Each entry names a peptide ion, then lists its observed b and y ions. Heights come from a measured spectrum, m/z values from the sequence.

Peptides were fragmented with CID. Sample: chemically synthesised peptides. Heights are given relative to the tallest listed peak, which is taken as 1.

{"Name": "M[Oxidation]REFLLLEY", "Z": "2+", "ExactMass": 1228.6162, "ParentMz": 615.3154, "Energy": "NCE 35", "data": [[182.081,0.027,"y1"],[304.144,0.003,"b2"],[311.124,0.092,"y2"],[347.173,0.002,"b5²⁺"],[403.715,0.022,"b6²⁺"],[424.208,0.110,"y3"],[433.186,0.017,"b3"],[460.257,0.212,"b7²⁺"],[524.778,1.000,"b8²⁺"],[537.292,0.056,"y4"],[541.798,0.002,"y8²⁺"],[580.255,0.022,"b4"],[650.376,0.012,"y5"],[693.339,0.104,"b5"],[797.444,0.004,"y6"],[806.423,0.291,"b6"],[919.507,0.366,"b7"],[926.487,0.003,"y7"],[1048.550,0.128,"b8"],[1082.588,0.001,"y8"]]}

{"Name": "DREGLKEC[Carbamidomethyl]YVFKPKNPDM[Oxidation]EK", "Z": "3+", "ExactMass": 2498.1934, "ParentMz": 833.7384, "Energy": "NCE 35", "data": [[272.135,0.042,"b2"],[276.155,0.055,"y2"],[286.145,0.008,"b5²⁺"],[318.139,0.003,"y5²⁺"],[350.193,0.008,"b6²⁺"],[375.160,0.008,"y6²⁺"],[401.178,0.041,"b3"],[414.714,0.019,"b7²⁺"],[423.191,0.210,"y3"],[439.208,0.010,"y7²⁺"],[458.199,0.037,"b4"],[487.734,0.063,"y8²⁺"],[494.729,0.010,"b8²⁺"],[538.218,0.020,"y4"],[551.782,0.035,"y9²⁺"],[571.283,0.279,"b5"],[576.261,0.051,"b9²⁺"],[625.316,0.115,"y10²⁺"],[625.795,0.115,"b10²⁺"],[635.271,0.235,"y5"],[674.850,0.031,"y11²⁺"],[699.330,0.414,"b11²⁺"],[699.378,0.414,"b6"],[749.313,0.154,"y6"],[756.382,0.056,"y12²⁺"],[763.377,0.513,"b12²⁺"],[811.903,0.177,"b13²⁺"],[828.421,0.006,"b7"],[836.397,0.006,"y13²⁺"],[875.951,0.180,"b14²⁺"],[877.408,0.066,"y7"],[900.918,0.035,"y14²⁺"],[932.972,0.233,"b15²⁺"],[974.461,1.000,"y8"],[981.499,0.109,"b16²⁺"],[988.452,0.025,"b8"],[1021.508,0.049,"y16²⁺"],[1039.012,0.357,"b17²⁺"],[1050.019,0.042,"y17²⁺"],[1102.556,0.108,"y9"],[1112.530,0.088,"b18²⁺"],[1114.540,0.065,"y18²⁺"],[1151.515,0.074,"b9"],[1177.051,0.123,"b19²⁺"],[1192.590,0.004,"y19²⁺"],[1249.625,0.156,"y10"],[1250.583,0.300,"b10"],[1348.693,0.022,"y11"],[1397.652,0.122,"b11"],[1511.756,0.007,"y12"],[1525.747,0.098,"b12"],[1622.800,0.002,"b13"],[1671.787,0.001,"y13"],[1750.895,0.003,"b14"]]}

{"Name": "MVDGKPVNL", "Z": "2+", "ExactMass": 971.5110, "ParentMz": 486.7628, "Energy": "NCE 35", "data": [[231.116,0.314,"b2"],[246.145,0.030,"y2"],[266.133,0.001,"b5²⁺"],[314.195,0.001,"y6²⁺"],[345.213,0.002,"y3"],[346.143,0.060,"b3"],[364.194,0.003,"b7²⁺"],[371.708,0.006,"y7²⁺"],[403.165,0.016,"b4"],[421.215,0.116,"b8²⁺"],[421.243,0.116,"y8²⁺"],[442.266,0.057,"y4"],[531.260,0.036,"b5"],[570.361,0.011,"y5"],[627.382,0.100,"y6"],[628.312,0.031,"b6"],[727.381,0.062,"b7"],[742.409,1.000,"y7"],[841.424,0.128,"b8"],[841.478,0.128,"y8"]]}

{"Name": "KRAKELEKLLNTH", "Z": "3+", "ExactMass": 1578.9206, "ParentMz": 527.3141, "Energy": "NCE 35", "data": [[156.077,0.152,"y1"],[186.087,0.004,"y3²⁺"],[242.629,0.017,"y4²⁺"],[242.671,0.017,"b4²⁺"],[257.124,0.068,"y2"],[285.203,0.035,"b2"],[299.171,0.026,"y5²⁺"],[307.193,0.016,"b5²⁺"],[356.240,0.033,"b3"],[363.219,0.165,"y6²⁺"],[363.735,0.165,"b6²⁺"],[371.167,0.102,"y3"],[427.740,0.042,"y7²⁺"],[428.256,0.251,"b7²⁺"],[484.251,0.613,"y4"],[484.282,0.613,"y8²⁺"],[484.335,0.613,"b4"],[492.303,0.665,"b8²⁺"],[548.803,0.187,"y9²⁺"],[548.846,0.187,"b9²⁺"],[597.336,0.417,"y5"],[605.388,0.312,"b10²⁺"],[613.378,0.197,"b5"],[648.370,0.095,"y11²⁺"],[662.409,0.239,"b11²⁺"],[712.933,1.000,"b12²⁺"],[725.430,0.169,"y6"],[726.420,0.184,"y12²⁺"],[726.462,0.184,"b6"],[854.473,0.047,"y7"],[855.505,0.244,"b7"],[967.557,0.010,"y8"],[983.600,0.011,"b8"],[1096.600,0.012,"y9"],[1096.684,0.012,"b9"],[1209.768,0.005,"b10"],[1224.695,0.001,"y10"],[1295.732,0.001,"y11"]]}

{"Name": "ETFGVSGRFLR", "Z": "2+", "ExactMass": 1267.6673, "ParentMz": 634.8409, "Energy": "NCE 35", "data": [[231.098,0.017,"b2"],[288.203,0.030,"y2"],[324.701,0.011,"y5²⁺"],[368.217,0.021,"y6²⁺"],[378.166,0.006,"b3"],[435.187,0.117,"b4"],[435.271,0.117,"y3"],[446.262,0.073,"y8²⁺"],[491.243,0.006,"b9²⁺"],[519.796,0.125,"y9²⁺"],[534.256,0.024,"b5"],[570.320,1.000,"y10²⁺"],[591.373,0.013,"y4"],[621.288,0.001,"b6"],[648.394,0.019,"y5"],[678.309,0.002,"b7"],[735.426,0.071,"y6"],[834.410,0.073,"b8"],[834.494,0.073,"y7"],[891.516,0.028,"y8"],[981.479,0.034,"b9"],[1038.584,0.012,"y9"],[1094.563,0.233,"b10"]]}

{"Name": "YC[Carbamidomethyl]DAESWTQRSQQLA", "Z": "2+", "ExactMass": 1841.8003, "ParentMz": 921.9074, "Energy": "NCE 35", "data": [[324.101,0.100,"b2"],[331.198,0.081,"y3"],[439.128,0.224,"b3"],[459.256,0.064,"y4"],[466.251,0.007,"y8²⁺"],[510.165,0.134,"b4"],[546.288,0.096,"y5"],[559.291,0.006,"y9²⁺"],[639.208,0.353,"b5"],[649.267,0.034,"b10²⁺"],[667.328,0.037,"y11²⁺"],[692.783,0.039,"b11²⁺"],[702.389,0.691,"y6"],[702.847,0.691,"y12²⁺"],[726.240,0.162,"b6"],[756.812,0.248,"b12²⁺"],[760.360,0.041,"y13²⁺"],[830.448,0.460,"y7"],[840.376,0.065,"y14²⁺"],[912.319,0.114,"b7"],[931.496,1.000,"y8"],[1013.367,0.123,"b8"],[1117.575,0.520,"y9"],[1141.426,0.195,"b9"],[1204.607,0.983,"y10"],[1297.527,0.693,"b10"],[1333.650,0.241,"y11"],[1384.559,0.330,"b11"],[1404.687,0.144,"y12"],[1512.617,0.613,"b12"],[1519.714,0.194,"y13"],[1640.676,0.039,"b13"]]}

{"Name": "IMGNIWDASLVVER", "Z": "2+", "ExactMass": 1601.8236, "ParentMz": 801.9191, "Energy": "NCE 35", "data": [[245.132,0.023,"b2"],[302.153,0.011,"b3"],[304.162,0.058,"y2"],[387.229,0.019,"y7²⁺"],[403.230,0.163,"y3"],[416.196,0.080,"b4"],[502.298,0.154,"y4"],[529.280,0.188,"b5"],[537.783,0.014,"y9²⁺"],[594.325,0.015,"y10²⁺"],[615.382,0.098,"y5"],[651.346,0.022,"y11²⁺"],[679.857,0.037,"y12²⁺"],[702.414,0.195,"y6"],[715.360,0.078,"b6"],[745.377,0.092,"y13²⁺"],[773.452,0.322,"y7"],[830.387,0.059,"b7"],[888.479,0.321,"y8"],[901.424,0.049,"b8"],[988.456,0.047,"b9"],[1074.558,1.000,"y9"],[1101.540,0.048,"b10"],[1187.642,0.097,"y10"],[1200.608,0.078,"b11"],[1299.677,0.036,"b12"],[1301.685,0.019,"y11"],[1358.706,0.203,"y12"],[1428.719,0.026,"b13"],[1489.747,0.004,"y13"]]}

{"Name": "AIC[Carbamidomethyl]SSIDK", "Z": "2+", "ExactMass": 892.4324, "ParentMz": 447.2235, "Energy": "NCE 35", "data": [[147.113,0.009,"y1"],[185.128,0.208,"b2"],[231.632,0.001,"y4²⁺"],[262.140,0.020,"y2"],[275.148,0.001,"y5²⁺"],[345.159,0.114,"b3"],[355.163,0.299,"y6²⁺"],[375.224,0.011,"y3"],[411.705,0.072,"y7²⁺"],[432.191,0.022,"b4"],[462.256,0.031,"y4"],[519.223,0.004,"b5"],[549.288,0.207,"y5"],[632.307,0.008,"b6"],[709.319,1.000,"y6"],[747.334,0.021,"b7"],[822.403,0.003,"y7"]]}

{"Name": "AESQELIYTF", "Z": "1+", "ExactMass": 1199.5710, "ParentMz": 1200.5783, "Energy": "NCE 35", "data": [[416.178,0.009,"b4"],[430.197,0.008,"y3"],[543.281,0.022,"y4"],[545.220,0.038,"b5"],[656.365,0.023,"y5"],[658.304,0.258,"b6"],[771.388,0.909,"b7"],[785.408,0.029,"y6"],[913.467,0.019,"y7"],[934.452,1.000,"b8"],[1000.499,0.084,"y8"],[1035.499,0.911,"b9"],[1129.541,0.002,"y9"]]}

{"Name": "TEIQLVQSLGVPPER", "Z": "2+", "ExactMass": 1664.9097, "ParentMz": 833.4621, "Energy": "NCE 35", "data": [[304.162,0.002,"y2"],[344.182,0.002,"b3"],[384.224,0.004,"y7²⁺"],[401.214,0.010,"y3"],[472.240,0.002,"b4"],[498.267,1.000,"y4"],[541.304,0.001,"y10²⁺"],[585.324,0.012,"b5"],[597.336,0.037,"y5"],[654.357,0.104,"y6"],[661.875,0.005,"y12²⁺"],[684.393,0.027,"b6"],[718.417,0.008,"y13²⁺"],[767.441,0.028,"y7"],[782.938,0.001,"y14²⁺"],[812.451,0.021,"b7"],[854.473,0.040,"y8"],[899.483,0.016,"b8"],[982.532,0.042,"y9"],[1012.567,0.060,"b9"],[1069.589,0.052,"b10"],[1081.600,0.023,"y10"],[1168.657,0.738,"b11"],[1194.684,0.009,"y11"],[1265.710,0.004,"b12"],[1322.743,0.005,"y12"],[1362.763,0.001,"b13"],[1491.805,0.018,"b14"]]}

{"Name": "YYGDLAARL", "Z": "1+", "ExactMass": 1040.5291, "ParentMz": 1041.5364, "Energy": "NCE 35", "data": [[288.203,0.001,"y2"],[327.134,0.013,"b2"],[359.240,0.011,"y3"],[384.155,0.013,"b3"],[430.277,0.247,"y4"],[499.182,0.043,"b4"],[543.361,1.000,"y5"],[612.266,0.021,"b5"],[658.388,0.029,"y6"],[683.304,0.051,"b6"],[715.410,0.028,"y7"],[754.341,0.033,"b7"],[878.473,0.028,"y8"],[910.442,0.291,"b8"]]}

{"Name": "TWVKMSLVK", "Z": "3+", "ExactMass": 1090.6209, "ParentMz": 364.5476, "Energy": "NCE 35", "data": [[123.594,0.001,"y2²⁺"],[147.113,0.072,"y1"],[180.136,0.005,"y3²⁺"],[246.181,0.057,"y2"],[258.152,0.041,"b4²⁺"],[288.134,1.000,"b2"],[289.173,0.234,"y5²⁺"],[323.673,0.033,"b5²⁺"],[353.220,0.309,"y6²⁺"],[359.265,0.003,"y3"],[367.189,0.003,"b6²⁺"],[387.203,0.054,"b3"],[423.731,0.018,"b7²⁺"],[446.297,0.201,"y4"],[473.265,0.044,"b8²⁺"],[495.794,0.792,"y8²⁺"],[577.338,0.395,"y5"],[646.338,0.008,"b5"],[705.433,0.058,"y6"],[733.370,0.008,"b6"],[804.501,0.007,"y7"],[846.454,0.021,"b7"]]}

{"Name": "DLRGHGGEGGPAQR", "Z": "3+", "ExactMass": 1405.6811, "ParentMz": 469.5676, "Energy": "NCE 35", "data": [[152.092,0.008,"y2²⁺"],[175.119,0.205,"y1"],[193.113,0.007,"b3²⁺"],[229.118,0.119,"b2"],[236.137,0.266,"y4²⁺"],[264.648,0.119,"y5²⁺"],[290.154,0.249,"b5²⁺"],[293.159,0.026,"y6²⁺"],[303.178,0.171,"y2"],[318.664,0.216,"b6²⁺"],[347.175,0.447,"b7²⁺"],[357.680,0.054,"y7²⁺"],[374.215,0.184,"y3"],[385.219,0.218,"b3"],[386.191,0.113,"y8²⁺"],[411.696,1.000,"b8²⁺"],[414.702,0.754,"y9²⁺"],[440.207,0.657,"b9²⁺"],[442.241,0.239,"b4"],[468.718,0.040,"b10²⁺"],[471.267,0.019,"y4"],[483.231,0.070,"y10²⁺"],[511.742,0.078,"y11²⁺"],[517.244,0.163,"b11²⁺"],[528.289,0.350,"y5"],[552.763,0.208,"b12²⁺"],[579.300,0.583,"b5"],[585.310,0.908,"y6"],[589.792,0.296,"y12²⁺"],[616.792,0.168,"b13²⁺"],[636.321,0.121,"b6"],[646.334,0.136,"y13²⁺"],[693.343,0.050,"b7"],[714.353,0.197,"y7"],[771.374,0.113,"y8"],[822.385,0.031,"b8"],[828.396,0.196,"y9"],[879.407,0.034,"b9"],[936.428,0.077,"b10"],[965.455,0.003,"y10"]]}